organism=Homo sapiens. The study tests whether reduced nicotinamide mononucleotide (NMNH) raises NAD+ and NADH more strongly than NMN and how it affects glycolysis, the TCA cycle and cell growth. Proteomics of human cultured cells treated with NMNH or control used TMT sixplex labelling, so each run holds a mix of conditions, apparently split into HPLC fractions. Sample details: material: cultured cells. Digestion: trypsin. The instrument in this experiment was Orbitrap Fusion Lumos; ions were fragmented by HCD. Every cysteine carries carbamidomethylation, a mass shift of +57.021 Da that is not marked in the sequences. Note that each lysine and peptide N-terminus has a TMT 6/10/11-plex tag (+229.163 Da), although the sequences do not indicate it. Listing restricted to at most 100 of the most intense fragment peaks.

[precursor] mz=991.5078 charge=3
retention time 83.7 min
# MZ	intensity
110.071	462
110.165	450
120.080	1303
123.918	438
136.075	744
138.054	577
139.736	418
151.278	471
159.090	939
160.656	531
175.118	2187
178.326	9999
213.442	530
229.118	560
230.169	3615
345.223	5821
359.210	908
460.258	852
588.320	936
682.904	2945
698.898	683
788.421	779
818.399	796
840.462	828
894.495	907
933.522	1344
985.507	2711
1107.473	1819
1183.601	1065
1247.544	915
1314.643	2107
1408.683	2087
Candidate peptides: {"ETQTECEWTVDTSKLVFDGLR": 0.90}
Modified residues: only the fixed ones | Theoretical neutral mass: 2971.5003 Da | Precursor error: +0.4 ppm | Explained intensity: 58% | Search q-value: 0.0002 | Protein match: Desmoplakin (DSP, P15924) | Protein positions: 1952-1972 | Protein's organism: Homo sapiens | Stretches of unproven order: T4-E5, C6-E7, W8-D11, T12-V16, F17-D18, G19-L20
Fragment annotation: imm. F (120.080), imm. W (159.090), y1 (175.118), whole tag (230.169), y3 (345.223), b1 (359.210), b2 (460.258), b3 (588.320), y10(2+) (682.904), b5 (818.399), y14(2+) (933.522), p-H2O(3+) (985.507), b7 (1107.473), b16(2+) (1183.601), b18(2+) (1314.643)